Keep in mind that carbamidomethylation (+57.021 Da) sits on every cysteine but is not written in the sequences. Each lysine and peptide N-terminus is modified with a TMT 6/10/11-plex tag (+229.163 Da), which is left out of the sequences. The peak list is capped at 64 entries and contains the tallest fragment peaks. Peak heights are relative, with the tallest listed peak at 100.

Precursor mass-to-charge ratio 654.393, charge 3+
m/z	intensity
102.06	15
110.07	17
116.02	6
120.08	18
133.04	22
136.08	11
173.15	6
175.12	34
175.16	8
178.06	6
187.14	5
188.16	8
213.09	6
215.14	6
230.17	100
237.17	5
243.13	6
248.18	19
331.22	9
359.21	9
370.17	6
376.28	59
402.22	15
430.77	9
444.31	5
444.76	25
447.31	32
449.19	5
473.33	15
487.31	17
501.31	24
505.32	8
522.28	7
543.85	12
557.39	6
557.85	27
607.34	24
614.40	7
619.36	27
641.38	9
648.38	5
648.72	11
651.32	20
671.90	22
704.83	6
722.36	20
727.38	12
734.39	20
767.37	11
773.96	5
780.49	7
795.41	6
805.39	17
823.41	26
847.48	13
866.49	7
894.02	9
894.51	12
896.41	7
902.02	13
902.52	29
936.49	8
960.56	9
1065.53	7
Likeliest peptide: GDKELLIDNEK (confidence 0.99)
PTMs: only the fixed ones | Calculated mass: 1960.1449 Da | Cleavages seen: 8 of 10 | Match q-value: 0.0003 | Protein match: Fibrinogen alpha chain (FGA, P02672) | Residues: 432-442 | Observed mass: 1960.157 Da | Residues the ladder does not order: G1-D2, K3-E4
Peak annotations:
whole tag 230.17
y1 376.28
b6++ 557.85
y3 619.36
b4++ 444.76
b5++ 501.31
b8++ 671.90
y4 734.39
y2-H2O 487.31
b2 402.22
imm E 102.06
y5 847.48
prec-NH3+++ 648.72
y6 960.56
y2 505.32
Further peaks fit a co-eluting peptide: EYEATLEECCAK, 3+, precursor 654.32. Ions: y2 447.31, b2 522.28, y3 607.34, b3 651.32, b4 722.36, y4 767.37, b5 823.41, b6 936.49, b7 1065.53

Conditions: Species sampled: Bos taurus. Recorded for this sample: material: serum. The proteins had been digested by trypsin. Mass spectrometer used: Q Exactive.